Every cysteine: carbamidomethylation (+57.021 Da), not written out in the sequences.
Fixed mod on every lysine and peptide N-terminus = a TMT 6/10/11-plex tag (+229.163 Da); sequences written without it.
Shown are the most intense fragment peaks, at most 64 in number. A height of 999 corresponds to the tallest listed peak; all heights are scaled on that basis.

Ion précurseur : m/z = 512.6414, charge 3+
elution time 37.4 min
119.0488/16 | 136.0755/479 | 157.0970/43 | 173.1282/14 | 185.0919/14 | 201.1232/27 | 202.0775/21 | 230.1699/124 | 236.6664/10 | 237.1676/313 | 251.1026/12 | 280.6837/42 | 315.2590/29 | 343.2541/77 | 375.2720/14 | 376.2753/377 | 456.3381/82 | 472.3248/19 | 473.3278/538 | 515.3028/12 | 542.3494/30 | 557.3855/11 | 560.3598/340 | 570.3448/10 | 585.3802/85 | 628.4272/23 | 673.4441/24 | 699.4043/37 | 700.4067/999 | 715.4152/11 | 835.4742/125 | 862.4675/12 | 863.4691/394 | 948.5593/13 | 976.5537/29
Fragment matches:
376.2753	y1
473.3278	y2
237.1676	y2^2
560.3598	y3
280.6837	y3^2
673.4441	y4
343.2541	b1
456.3381	b2
585.3802	b3
700.4067	b4
863.4691	b5
976.5537	b6
542.3494	y3-18
315.2590	a1
557.3855	a3
835.4742	a5
948.5593	a6
157.0970	internal-SP-28
173.1282	internal-IS-28
185.0919	internal-SP
201.1232	internal-IS
136.0755	immonium Y
230.1699	cleaved tag
Best candidate: LLEDYISPK, probability 0.99
Mods: only the fixed ones | Chemical formula: C66[13C]8H120N12[15N]2O20 | Error: +0.7 ppm | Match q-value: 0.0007 | Stretches of unproven order: none

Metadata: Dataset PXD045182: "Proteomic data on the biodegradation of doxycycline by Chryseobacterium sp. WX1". Material from Chryseobacterium sp. P567 was analysed. Conditions of this sample: strain: WX1; material: cells; time: 24 h; medium: doxycycline degradation medium. The digest was prepared with trypsin. How were the spectra acquired? On Orbitrap Exploris 480, using HCD.